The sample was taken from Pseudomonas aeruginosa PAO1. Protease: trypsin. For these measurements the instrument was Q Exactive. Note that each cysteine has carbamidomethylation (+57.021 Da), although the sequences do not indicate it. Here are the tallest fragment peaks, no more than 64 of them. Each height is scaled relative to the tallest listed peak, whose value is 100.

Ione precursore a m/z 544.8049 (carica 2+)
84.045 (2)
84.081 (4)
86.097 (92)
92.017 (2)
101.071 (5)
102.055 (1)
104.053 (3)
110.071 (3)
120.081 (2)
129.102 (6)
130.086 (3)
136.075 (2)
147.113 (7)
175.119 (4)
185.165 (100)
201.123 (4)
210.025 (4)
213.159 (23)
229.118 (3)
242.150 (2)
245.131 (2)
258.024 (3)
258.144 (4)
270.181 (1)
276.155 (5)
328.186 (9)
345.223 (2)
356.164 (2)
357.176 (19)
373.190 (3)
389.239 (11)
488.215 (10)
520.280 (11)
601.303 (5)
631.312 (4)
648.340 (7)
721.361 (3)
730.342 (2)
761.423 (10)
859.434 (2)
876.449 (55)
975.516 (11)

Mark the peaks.
147.11 y1 | 276.16 y2 | 389.24 y3 | 520.28 y4 | 648.34 y5 | 761.42 y6 | 876.45 y7 | 975.52 y8 | 213.16 b2 | 328.19 b3 | 129.10 y1-18 | 130.09 y1-17 | 258.14 y2-18 | 631.31 y5-17 | 185.17 a2 | 201.12 int DL-28 | 229.12 int DL | 242.15 int LQ | 245.13 int ML | 357.18 int DLQ | 373.19 int LQM | 488.22 int DLQM | 84.05 Imm-E-18 | 84.08 Imm-K-17 | 86.10 Imm-L/I | 101.07 Imm-Q | 102.06 Imm-E | 104.05 Imm-M

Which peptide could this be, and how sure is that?
1. LVDLQMLEK (prob. 99%)

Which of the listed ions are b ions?
b2 and b3.

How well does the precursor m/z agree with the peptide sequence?
From the calculated m/z, 544.8046, an error of +0.5 ppm follows.

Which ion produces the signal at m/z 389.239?
It is y3 at m/z 389.239: the last 3 residues (LEK), charge 1+.